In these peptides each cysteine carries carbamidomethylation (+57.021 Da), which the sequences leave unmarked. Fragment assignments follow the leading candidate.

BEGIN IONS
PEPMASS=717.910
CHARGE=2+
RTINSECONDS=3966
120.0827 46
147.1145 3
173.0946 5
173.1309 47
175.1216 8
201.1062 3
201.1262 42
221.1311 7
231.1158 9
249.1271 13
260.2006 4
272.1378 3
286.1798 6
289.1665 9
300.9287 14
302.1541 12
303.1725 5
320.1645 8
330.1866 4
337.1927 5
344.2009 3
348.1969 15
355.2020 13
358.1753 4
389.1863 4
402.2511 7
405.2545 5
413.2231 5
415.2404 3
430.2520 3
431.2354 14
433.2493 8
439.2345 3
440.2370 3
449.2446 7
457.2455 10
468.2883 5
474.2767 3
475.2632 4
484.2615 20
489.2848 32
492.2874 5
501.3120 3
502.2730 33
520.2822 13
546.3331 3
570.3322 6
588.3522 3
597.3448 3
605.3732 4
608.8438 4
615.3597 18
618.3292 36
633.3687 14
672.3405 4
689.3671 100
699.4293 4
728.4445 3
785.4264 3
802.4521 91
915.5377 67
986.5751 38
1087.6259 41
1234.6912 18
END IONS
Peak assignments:
175.1216	y(1) +R
289.1665	y(2) +N
402.2511	y(3) +L
489.2848	y(4) +S
618.3292	y(5) +E
689.3671	y(6) +A
802.4521	y(7) +I
915.5377	y(8) +L
986.5751	y(9) +A
1087.6259	y(10) +T
1234.6912	y(11) +F
201.1262	b(2) +SL
348.1969	b(3) +F
449.2446	b(4) +T
520.2822	b(5) +A
633.3687	b(6) +L
272.1378	y(2)-NH3
672.3405	y(6)-NH3
785.4264	y(7)-NH3
608.8438	y(11)-H2O++
330.1866	b(3)-H2O
431.2354	b(4)-H2O
502.2730	b(5)-H2O
615.3597	b(6)-H2O
728.4445	b(7)-H2O
173.1309	a(2)
492.2874	a(5)
605.3732	a(6)
173.0946	internal-TA
221.1311	internal-FT-CO
231.1158	internal-FT-H2O
249.1271	internal-FT
286.1798	internal-TAL
302.1541	internal-FTA-H2O
320.1645	internal-FTA
433.2493	internal-LFTA
120.0827	immonium F
What it could be:
- SLFTALIAESLNR 99%
Formula: C64H107N17O20
Calculated mass: 1433.7878 Da
Cleavages seen: 11 of 12
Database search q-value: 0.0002
Protein's organism: Brochothrix thermosphacta
Observed mass: 1433.805 Da

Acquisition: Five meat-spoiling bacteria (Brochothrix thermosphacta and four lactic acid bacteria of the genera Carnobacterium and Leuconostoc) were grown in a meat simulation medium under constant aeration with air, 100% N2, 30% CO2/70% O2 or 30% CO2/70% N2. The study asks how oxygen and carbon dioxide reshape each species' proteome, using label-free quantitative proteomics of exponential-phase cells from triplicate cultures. Proteolytic enzyme: trypsin. Acquisition: HCD on Q Exactive HF-X.